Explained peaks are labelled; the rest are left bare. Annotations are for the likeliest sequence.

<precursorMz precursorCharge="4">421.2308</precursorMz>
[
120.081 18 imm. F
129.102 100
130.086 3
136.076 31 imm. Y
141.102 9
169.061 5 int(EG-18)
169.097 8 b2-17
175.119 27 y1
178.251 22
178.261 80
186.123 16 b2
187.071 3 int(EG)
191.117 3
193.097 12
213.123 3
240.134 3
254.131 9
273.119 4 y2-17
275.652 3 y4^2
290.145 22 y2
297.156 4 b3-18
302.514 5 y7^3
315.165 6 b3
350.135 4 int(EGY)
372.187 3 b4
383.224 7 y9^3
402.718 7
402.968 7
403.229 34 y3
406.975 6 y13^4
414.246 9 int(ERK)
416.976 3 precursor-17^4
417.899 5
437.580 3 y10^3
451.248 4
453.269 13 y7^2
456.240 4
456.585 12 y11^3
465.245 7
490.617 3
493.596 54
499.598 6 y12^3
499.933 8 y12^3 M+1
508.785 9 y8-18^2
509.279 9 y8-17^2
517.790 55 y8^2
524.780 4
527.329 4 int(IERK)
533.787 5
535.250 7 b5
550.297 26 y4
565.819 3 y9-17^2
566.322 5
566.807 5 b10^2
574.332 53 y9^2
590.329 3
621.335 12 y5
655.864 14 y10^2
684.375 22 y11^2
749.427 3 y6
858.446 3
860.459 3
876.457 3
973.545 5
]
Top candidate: GKEGYIERKAFLDR (0.99)
Theoretical neutral mass: 1680.8948 Da
Mass error: -0.4 ppm
Backbone bonds with an ion: 13 of 13
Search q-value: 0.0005
Protein match: Craniofacial development protein 1 (CFDP1, Q9UEE9)
Taxon: Homo sapiens
Measured neutral mass: 1680.894 Da
Residues whose order the peaks leave open: none

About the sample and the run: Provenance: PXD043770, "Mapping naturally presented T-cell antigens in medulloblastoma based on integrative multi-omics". organism=Homo sapiens. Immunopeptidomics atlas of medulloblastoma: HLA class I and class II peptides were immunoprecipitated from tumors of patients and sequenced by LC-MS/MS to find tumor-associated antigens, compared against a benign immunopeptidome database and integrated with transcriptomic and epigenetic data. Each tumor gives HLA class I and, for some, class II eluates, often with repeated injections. Enzyme: none (no digestion step). The fragmentation method was HCD, and the measurements were made on Orbitrap Fusion Lumos.